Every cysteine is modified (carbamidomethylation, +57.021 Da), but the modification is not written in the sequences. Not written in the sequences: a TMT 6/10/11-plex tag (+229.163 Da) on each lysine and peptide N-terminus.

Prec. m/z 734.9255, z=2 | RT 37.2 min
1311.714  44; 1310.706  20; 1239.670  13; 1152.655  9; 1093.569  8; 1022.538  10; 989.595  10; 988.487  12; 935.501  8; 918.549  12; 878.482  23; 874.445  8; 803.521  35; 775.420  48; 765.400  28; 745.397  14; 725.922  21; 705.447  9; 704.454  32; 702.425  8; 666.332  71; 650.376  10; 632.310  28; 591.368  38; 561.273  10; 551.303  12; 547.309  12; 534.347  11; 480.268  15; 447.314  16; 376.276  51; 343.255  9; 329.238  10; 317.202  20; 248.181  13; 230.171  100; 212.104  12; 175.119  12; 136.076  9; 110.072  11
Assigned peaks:
376.276: y1 +K
447.314: y2 +A
534.347: y3 +S
591.368: y4 +G
704.454: y5 +L
803.521: y6 +V
918.549: y7 +D
989.595: y8 +A
1152.655: y9 +Y
317.202: b1 +S
480.268: b2 +Y
551.303: b3 +A
666.332: b4 +D
765.400: b5 +V
878.482: b6 +L
935.501: b7 +G
1022.538: b8 +S
1093.569: b9 +A
725.922: parent-H2O++
136.076: imm. Y
230.171: cleaved tag
Interpretation: SYADVLGSAK
Confidence in the match: 99%
Modified residues: only the fixed ones; Elemental formula: C60[13C]8H111N13[15N]2O20; Monoisotopic mass: 1467.8339 Da; Precursor error: +1.7 ppm; Matched intensity: 64%; Cleavages seen: 9 of 9; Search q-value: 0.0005; Protein: Phosphoribosylformylglycinamidine synthase (Pfas, D4AB17); Location: 1117-1126; Protein's organism: Rattus norvegicus; Residues whose order the peaks leave open: none

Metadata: Species sampled: Rattus norvegicus. Recorded for this sample: material: adenohypophysis; multiplexed conditions: negative control and GnRH (gonadorelin) treated. Proteins were subjected to digestion with trypsin. Data were collected with HCD fragmentation on Q Exactive HF.